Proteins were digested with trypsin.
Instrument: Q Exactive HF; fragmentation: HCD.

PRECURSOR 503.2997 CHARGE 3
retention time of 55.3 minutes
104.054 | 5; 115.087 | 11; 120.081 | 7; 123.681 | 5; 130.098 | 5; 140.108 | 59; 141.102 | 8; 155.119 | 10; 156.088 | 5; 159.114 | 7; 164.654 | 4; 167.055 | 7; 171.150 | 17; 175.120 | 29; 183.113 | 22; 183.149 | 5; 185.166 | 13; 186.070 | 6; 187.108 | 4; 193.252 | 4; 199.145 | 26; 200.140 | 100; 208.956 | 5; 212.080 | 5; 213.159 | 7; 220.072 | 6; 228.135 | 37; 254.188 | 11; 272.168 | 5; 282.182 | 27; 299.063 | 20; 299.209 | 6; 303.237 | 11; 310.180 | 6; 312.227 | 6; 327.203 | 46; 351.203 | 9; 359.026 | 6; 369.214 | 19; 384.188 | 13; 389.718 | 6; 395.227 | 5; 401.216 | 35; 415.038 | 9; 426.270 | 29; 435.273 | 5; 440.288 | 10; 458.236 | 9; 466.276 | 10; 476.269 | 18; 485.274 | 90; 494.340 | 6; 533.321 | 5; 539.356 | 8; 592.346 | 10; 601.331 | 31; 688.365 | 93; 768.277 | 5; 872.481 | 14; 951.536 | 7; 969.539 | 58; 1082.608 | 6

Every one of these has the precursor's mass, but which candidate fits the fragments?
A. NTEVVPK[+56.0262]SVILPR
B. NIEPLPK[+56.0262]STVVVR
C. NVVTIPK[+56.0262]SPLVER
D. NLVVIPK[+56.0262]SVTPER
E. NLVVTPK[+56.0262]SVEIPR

D. b and y ions with a match: 3 for A, 2 for B, 1 for C, 11 for D and 6 for E.

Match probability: 90%
Peak assignments: internal SV-CO at 159.114 | internal VV-CO at 171.150 | y1 at 175.120 | internal LV-CO at 185.166 | internal SV at 187.108 | internal VV at 199.145 | a2 at 200.140 | internal LV at 213.159 | b2 at 228.135 | internal PK[+56.0262]-CO at 254.188 | internal PK[+56.0262] at 282.182 | a3 at 299.209 | b3-NH3 at 310.180 | internal LVV at 312.227 | b3 at 327.203 | internal PK[+56.0262]S-H2O at 351.203 | internal PK[+56.0262]S at 369.214 | y3-NH3 at 384.188 | y3 at 401.216 | b4 at 426.270 | y8-H2O²⁺ at 476.269 | y8²⁺ at 485.274 | b5 at 539.356 | y5 at 601.331 | y6 at 688.365 | y7 at 872.481 | y8-H2O at 951.536 | y8 at 969.539